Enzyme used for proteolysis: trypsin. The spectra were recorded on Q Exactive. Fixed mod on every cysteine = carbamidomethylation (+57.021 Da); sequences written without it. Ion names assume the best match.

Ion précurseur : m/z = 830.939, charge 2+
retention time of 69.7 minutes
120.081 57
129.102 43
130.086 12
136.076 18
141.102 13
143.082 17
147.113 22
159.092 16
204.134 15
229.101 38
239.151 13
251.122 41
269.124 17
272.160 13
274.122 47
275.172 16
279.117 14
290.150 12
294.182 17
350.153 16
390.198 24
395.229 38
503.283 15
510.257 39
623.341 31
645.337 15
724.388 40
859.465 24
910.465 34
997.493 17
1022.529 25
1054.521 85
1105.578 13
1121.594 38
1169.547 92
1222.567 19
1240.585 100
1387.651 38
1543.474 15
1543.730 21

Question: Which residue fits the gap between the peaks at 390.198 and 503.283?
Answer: Subtraction gives 113.085, which matches the residue mass of leucine or isoleucine (L/I) (113.084).

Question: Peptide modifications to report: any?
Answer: Negative.

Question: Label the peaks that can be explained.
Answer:
- 147.113: y1 +K
- 204.134: y2 +G
- 275.172: y3 +A
- 390.198: y4 +D
- 503.283: y5 +I
- 859.465: y8 +GWI
- 1022.529: y9 +Y
- 1121.594: y10 +V
- 129.102: y1-18
- 130.086: y1-17
- 141.102: a2
- 269.124: int. PGN
- 136.076: Imm-Y
- 159.092: Imm-W

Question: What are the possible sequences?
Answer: APGNSIVYGWIIDAGK [99%]
Likely interfering peptide: AAMFADGSWTLDTFK (2+), giving b2 143.082, b3 274.122, y2 294.182, y3 395.229, y4 510.257, y5 623.341, y6 724.388, y7 910.465, y8 997.493, y9 1054.521, y10 1169.547, y11 1240.585, y12 1387.651